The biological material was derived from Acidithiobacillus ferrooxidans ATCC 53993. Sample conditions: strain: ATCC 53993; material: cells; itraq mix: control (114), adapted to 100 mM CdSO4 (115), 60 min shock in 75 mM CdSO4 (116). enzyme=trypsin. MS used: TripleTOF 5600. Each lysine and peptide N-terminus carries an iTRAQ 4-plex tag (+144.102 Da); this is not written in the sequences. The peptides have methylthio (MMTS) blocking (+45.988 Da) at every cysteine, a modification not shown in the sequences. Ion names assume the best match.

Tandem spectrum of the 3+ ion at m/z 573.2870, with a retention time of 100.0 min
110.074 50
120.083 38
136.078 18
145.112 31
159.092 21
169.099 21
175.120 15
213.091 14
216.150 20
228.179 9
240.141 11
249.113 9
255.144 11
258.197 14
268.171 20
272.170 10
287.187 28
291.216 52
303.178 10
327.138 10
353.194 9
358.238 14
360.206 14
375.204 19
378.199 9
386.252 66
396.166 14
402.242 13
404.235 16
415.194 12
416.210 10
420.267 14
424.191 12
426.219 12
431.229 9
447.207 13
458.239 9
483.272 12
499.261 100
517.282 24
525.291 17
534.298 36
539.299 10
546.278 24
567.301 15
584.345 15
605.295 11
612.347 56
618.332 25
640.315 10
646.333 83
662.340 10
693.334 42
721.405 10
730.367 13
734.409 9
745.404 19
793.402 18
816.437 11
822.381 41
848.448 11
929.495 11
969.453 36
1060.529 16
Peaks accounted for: 110.074 Imm-H, 120.083 Imm-F, 159.092 Imm-W, 175.120 y1, 258.197 b1, 360.206 y3, 375.204 b5^2+, 386.252 b2, 546.278 y4, 612.347 b4, 693.334 y5, 822.381 y6, 969.453 y7
Candidates, best first:
  LQPEHFEFWQGR | 99%
PTMs: only the fixed ones | Chemical formula: C78[13C]3H112N21[15N]O20 | Monoisotopic mass: 1716.8494 Da | Precursor error: -6.0 ppm | Bonds covered: 9 of 11 | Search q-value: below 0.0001 | Protein: Pyridoxine/pyridoxamine 5'-phosphate oxidase (pdxH, A0A2W1KSV9) | Residues: 180-191 | Species: Acidithiobacillus ferrooxidans | Stretches of unproven order: P3-E4, Q10-G11